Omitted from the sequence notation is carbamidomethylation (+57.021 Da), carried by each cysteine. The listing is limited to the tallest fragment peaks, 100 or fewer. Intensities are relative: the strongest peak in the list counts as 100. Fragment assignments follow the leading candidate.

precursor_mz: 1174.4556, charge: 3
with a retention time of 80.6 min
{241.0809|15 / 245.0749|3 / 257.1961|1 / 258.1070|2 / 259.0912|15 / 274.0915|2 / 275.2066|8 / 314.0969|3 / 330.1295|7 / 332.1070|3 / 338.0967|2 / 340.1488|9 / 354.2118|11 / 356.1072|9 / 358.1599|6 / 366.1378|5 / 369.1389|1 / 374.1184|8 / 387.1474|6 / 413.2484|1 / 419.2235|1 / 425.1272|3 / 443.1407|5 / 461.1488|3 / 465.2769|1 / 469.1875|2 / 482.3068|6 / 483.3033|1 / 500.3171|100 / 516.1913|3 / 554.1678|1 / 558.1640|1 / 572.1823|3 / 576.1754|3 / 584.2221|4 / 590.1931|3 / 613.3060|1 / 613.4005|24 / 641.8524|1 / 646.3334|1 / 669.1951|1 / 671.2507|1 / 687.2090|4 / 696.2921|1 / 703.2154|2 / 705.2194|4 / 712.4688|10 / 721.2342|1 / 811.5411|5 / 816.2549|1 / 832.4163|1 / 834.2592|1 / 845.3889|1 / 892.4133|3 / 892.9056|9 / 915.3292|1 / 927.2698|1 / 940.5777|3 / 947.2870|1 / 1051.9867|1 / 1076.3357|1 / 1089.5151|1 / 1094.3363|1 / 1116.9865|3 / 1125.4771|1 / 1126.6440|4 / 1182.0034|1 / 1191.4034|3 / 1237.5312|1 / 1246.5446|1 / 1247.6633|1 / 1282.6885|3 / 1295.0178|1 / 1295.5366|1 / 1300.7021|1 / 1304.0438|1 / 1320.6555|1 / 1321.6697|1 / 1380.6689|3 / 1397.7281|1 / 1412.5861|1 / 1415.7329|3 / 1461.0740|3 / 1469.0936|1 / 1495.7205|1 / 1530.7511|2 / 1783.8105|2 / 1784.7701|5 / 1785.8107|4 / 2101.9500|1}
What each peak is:
y2 275.2066
y4 500.3171
y5 613.4005
y6 712.4688
y7 811.5411
y8 940.5777
y10 1126.6440
y12 1300.7021
y13 1415.7329
y14 1530.7511
y22 2+ 1295.0178
b3 358.1599
b10 1191.4034
y2-H2O 257.1961
y4-H2O 482.3068
y12-H2O 1282.6885
y12-H2O 2+ 641.8524
y13-H2O 1397.7281
y19-H3PO4 2101.9500
y20-H3PO4 2+ 1116.9865
y26-H3PO4 2+ 1469.0936
b3-H2O 340.1488
b4-H2O 469.1875
b5-H2O 584.2221
b6-H2O 671.2507
int(EE-H2O) 241.0809
int(ED) 245.0749
int(EE) 259.0912
int(EDS-H2O) 314.0969
int(EDS) 332.1070
int(PQK) 354.2118
int(EED-H2O) 356.1072
int(EED) 374.1184
int(EEDS) 461.1488
Top hit: EVEEDSEDEEMS[+79.9663]EDEEDDSSGEEVVIPQKK [0.55]; alternatively EVEEDSEDEEMSEDEEDDSS[+79.9663]GEEVVIPQKK [0.20]; alternatively EVEEDSEDEEMSEDEEDDS[+79.9663]SGEEVVIPQKK [0.15]; alternatively EEVEDSEDEEMS[+79.9663]EDEEDDSSGEEVVIPQKK [0.05]

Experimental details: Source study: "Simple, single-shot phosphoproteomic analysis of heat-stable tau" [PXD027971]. Organisms in this study: Macaca mulatta and Rattus norvegicus. Sample details: material: dorsolateral prefrontal cortex; time: 19.5 years of age; age group: aged, low tau phosphorylation; extract: heat-stable fraction, TiO2 phosphopeptide enrichment. Enzyme used for proteolysis: trypsin. The mass spectrometer used for acquisition was Q Exactive.